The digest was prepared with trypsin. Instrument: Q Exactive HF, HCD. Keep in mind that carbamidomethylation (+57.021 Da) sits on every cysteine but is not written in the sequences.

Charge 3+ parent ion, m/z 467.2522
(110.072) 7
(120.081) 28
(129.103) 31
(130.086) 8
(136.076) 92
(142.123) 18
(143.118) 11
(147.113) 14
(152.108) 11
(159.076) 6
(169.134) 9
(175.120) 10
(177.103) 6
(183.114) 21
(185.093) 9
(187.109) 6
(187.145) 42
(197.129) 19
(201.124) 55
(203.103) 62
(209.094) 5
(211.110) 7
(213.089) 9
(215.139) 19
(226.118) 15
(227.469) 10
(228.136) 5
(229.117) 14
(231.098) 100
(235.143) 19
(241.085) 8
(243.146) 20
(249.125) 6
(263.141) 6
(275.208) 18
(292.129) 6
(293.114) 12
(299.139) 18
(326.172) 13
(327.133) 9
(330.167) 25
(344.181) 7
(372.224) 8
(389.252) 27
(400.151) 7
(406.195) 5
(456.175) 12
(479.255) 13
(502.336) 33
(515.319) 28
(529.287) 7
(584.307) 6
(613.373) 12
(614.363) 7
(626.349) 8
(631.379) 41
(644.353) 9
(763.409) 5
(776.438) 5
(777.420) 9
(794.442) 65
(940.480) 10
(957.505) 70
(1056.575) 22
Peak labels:
231.098  int. TE
136.076  immonium Y
957.505  y7
794.442  y6
203.103  int. TE-CO
201.124  int. EV-CO
187.145  a2
631.379  y5
502.336  y4
129.103  y1-H2O
389.252  y3
330.167  int. TEV
1056.575  y8
243.146  int. NK
215.139  b2
197.129  b2-H2O
235.143  int. VY-CO
299.139  int. YY-CO
275.208  y2
229.117  int. EV
147.113  y1
479.255  y7(2+)
326.172  b3-H2O
456.175  int. YYE
613.373  y5-H2O
293.114  int. YE
940.480  y7-NH3
213.089  int. TE-H2O
327.133  int. YY
777.420  y6-NH3
372.224  y3-NH3
130.086  y1-NH3
344.181  b3
211.110  int. EV-H2O
584.307  y9-H2O(2+)
263.141  int. VY
776.438  y6-H2O
228.136  int. LN
406.195  int. YEL
Best candidate: LTEVYYELNKK [confident, 99%]
Elemental formula: C65H102N14O20
Calculated monoisotopic mass: 1398.7395 Da
Mass error: -3.4 ppm
Intensity explained: 79%
Bond coverage: 9 of 10
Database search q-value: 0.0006
Observed mass: 1398.735 Da
Order not fixed by the main ion series: L1-T2